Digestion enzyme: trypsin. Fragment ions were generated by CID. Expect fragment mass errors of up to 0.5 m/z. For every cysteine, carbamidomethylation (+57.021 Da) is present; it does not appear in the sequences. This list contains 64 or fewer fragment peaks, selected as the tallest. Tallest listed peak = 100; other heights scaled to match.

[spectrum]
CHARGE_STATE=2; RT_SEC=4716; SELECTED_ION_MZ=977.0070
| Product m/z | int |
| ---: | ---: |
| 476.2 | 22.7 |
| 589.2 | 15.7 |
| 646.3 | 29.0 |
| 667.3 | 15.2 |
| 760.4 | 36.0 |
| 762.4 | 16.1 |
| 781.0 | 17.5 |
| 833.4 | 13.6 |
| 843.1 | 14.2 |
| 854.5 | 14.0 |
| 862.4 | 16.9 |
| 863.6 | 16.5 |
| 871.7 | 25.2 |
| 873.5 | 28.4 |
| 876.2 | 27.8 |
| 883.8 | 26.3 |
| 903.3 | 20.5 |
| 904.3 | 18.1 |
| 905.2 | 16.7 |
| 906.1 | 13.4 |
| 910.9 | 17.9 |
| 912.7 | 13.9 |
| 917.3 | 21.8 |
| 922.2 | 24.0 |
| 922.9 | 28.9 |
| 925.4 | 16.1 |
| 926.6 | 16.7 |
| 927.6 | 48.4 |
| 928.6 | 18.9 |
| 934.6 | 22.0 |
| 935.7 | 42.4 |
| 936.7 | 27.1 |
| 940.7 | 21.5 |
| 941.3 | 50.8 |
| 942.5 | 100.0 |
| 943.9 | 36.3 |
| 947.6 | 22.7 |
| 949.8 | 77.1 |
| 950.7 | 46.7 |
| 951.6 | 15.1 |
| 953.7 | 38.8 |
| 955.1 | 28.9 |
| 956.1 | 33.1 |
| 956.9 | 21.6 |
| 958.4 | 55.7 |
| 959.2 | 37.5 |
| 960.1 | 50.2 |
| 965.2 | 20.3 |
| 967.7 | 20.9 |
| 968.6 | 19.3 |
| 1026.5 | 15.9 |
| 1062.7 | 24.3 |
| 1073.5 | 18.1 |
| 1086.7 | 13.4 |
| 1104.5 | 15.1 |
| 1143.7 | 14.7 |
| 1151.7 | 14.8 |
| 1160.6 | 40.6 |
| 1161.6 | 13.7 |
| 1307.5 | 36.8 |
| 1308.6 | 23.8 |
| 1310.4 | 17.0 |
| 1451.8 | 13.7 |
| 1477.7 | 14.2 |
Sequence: SPVYAQFSEALNGLSTIR - very likely, 90%
Chemical formula: C87H137N23O28; Monoisotopic mass: 1952.0003 Da; Error: -0.5 ppm; Matched intensity: 15%; Observed mass: 1951.999 Da; Residues whose order the peaks leave open: S1-F7, E9-A10, N12-L14, S15-R18
Peak identities: y4 = 476.2, y7 = 760.4, y8 = 873.5, y10 = 1073.5, y11 = 1160.6, b14 = 1477.7, b8-H2O = 862.4, b6 or y6 = 646.3, y12 or b12 = 1307.5, y11 13C = 1161.6